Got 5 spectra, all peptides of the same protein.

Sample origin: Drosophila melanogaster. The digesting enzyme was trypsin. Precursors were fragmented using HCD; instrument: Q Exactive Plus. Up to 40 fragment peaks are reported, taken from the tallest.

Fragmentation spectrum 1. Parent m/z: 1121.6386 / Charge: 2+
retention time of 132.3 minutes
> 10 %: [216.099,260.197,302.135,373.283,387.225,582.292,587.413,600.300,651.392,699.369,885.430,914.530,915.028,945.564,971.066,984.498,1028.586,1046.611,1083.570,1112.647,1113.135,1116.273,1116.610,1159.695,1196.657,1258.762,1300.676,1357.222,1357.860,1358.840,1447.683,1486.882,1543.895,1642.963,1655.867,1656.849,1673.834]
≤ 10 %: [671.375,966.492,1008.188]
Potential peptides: {"VSDLGQVGEVVITKDDTLLLK": "near certain, 99%"}
Annotation: {"1543.90": "y14", "1258.76": "y11", "1046.61": "y9", "699.37": "b7", "1159.70": "y10", "600.30": "b6", "1642.96": "y15", "971.07": "y18^2", "587.41": "y5", "915.03": "y17^2 13C", "1083.57": "b11", "885.43": "b9", "984.50": "b10", "260.20": "y2", "302.14": "b3", "373.28": "y3", "1655.87": "b16", "914.53": "y17^2", "1028.59": "y19^2", "1486.88": "y13", "945.56": "y8", "1196.66": "b12", "582.29": "b6-18", "966.49": "b10-18", "671.38": "a7"}

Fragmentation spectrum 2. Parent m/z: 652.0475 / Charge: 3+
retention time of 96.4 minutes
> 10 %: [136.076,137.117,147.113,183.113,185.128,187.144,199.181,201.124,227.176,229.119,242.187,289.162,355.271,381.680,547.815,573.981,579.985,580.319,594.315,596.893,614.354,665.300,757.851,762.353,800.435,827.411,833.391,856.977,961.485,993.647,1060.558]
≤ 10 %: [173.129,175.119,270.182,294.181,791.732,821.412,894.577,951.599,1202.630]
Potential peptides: {"LKIGLQVAAVKAPGFGDNR": "near certain, 99%"}
Annotation: {"856.98": "y17^2", "762.35": "y7", "800.44": "y16^2", "833.39": "y8", "242.19": "b2", "289.16": "y2", "381.68": "y7^2", "993.65": "b10", "961.49": "y9", "355.27": "b3", "596.89": "b12^2", "614.35": "y18^3", "665.30": "y6", "1060.56": "y10", "894.58": "b9", "175.12": "y1", "1202.63": "y12"}

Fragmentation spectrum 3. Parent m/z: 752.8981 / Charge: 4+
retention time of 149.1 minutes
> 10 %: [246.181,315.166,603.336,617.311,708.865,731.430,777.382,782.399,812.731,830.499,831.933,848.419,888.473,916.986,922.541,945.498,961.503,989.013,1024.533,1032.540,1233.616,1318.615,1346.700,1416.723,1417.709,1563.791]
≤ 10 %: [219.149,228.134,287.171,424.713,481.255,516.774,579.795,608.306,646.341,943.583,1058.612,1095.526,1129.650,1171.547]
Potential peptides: {"KSTLTDMAIASGGIVFGDDADLVKLEDVK": "near certain, 99%"}
Annotation: {"782.40": "y14^2", "848.42": "b8", "831.93": "y15^2", "708.87": "y13^2", "961.50": "b9", "1233.62": "b13", "246.18": "y2", "989.01": "y19^2", "945.50": "y18^2", "1416.72": "y13", "1032.54": "b10", "916.99": "y17^2", "731.43": "y6", "1024.53": "y20^2", "777.38": "b7", "1563.79": "y14", "830.50": "y7", "617.31": "b13^2", "888.47": "y16^2", "1346.70": "b14", "603.34": "y5", "315.17": "int. SGGI", "516.77": "b10^2", "943.58": "y8", "646.34": "b6", "1129.65": "y10", "1058.61": "y9", "424.71": "b8^2", "608.31": "b13-18^2", "228.13": "int. GGI", "579.80": "b12-18^2", "481.26": "b9^2"}

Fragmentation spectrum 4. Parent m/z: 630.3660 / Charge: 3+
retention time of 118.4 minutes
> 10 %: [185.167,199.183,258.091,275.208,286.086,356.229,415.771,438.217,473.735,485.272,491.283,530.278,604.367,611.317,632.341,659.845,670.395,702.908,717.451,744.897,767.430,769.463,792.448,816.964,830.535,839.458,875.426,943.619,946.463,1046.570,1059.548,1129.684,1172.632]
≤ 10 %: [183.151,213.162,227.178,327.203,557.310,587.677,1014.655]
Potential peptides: {"GAKVEFQDALLLLSEKK": "near certain, 99%"}
Annotation: {"717.45": "y6", "830.54": "y7", "604.37": "y5", "946.46": "b9", "491.28": "y4", "1059.55": "b10", "943.62": "y8", "875.43": "b8", "275.21": "y2", "816.96": "y14^2", "767.43": "y13^2", "438.22": "b8^2", "473.74": "b9^2", "356.23": "b4", "1172.63": "b11", "530.28": "b10^2", "1129.68": "y10", "632.34": "b6", "485.27": "b5", "702.91": "y12^2", "199.18": "int. LL-28", "415.77": "y7^2", "1014.66": "y9", "227.18": "int. LL", "587.68": "y15^3"}

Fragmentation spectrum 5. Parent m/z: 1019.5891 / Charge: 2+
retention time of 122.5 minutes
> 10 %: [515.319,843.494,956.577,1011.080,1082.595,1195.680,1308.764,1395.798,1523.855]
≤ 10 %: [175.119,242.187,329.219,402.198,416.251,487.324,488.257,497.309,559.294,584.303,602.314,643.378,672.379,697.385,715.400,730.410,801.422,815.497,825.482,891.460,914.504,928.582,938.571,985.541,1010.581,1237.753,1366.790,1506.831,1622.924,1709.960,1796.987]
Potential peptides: {"KISSVQSIIPALELANAQR": "near certain, 99%"}
Annotation: {"1082.60": "y10", "956.58": "b9", "1195.68": "y11", "843.49": "b8", "1523.86": "y14", "1395.80": "y13", "1011.08": "parent-17^2", "515.32": "b5", "1308.76": "y12", "643.38": "b6", "1010.58": "parent-18^2", "730.41": "b7", "487.32": "a5", "825.48": "b8-18", "672.38": "y6", "1796.99": "y17", "1709.96": "y16", "559.29": "y5", "938.57": "b9-18", "801.42": "y7", "928.58": "a9", "497.31": "b5-18", "815.50": "a8", "1506.83": "y14-17", "329.22": "b3", "1622.92": "y15", "402.20": "int. SSVQ", "488.26": "y4", "175.12": "y1", "914.50": "y8", "1366.79": "b13", "416.25": "b4", "985.54": "y9", "1237.75": "b12", "242.19": "b2"}

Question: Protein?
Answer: Heat shock protein 60A (Hsp60A, O02649).

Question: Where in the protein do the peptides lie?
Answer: GAKVEFQDALLLLSEKK (230-246), KISSVQSIIPALELANAQR (246-264), LKIGLQVAAVKAPGFGDNR (287-305), KSTLTDMAIASGGIVFGDDADLVKLEDVK (306-334), VSDLGQVGEVVITKDDTLLLK (335-355).

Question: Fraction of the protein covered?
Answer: Residues covered: 104; residues in the protein: 573; coverage: 18%.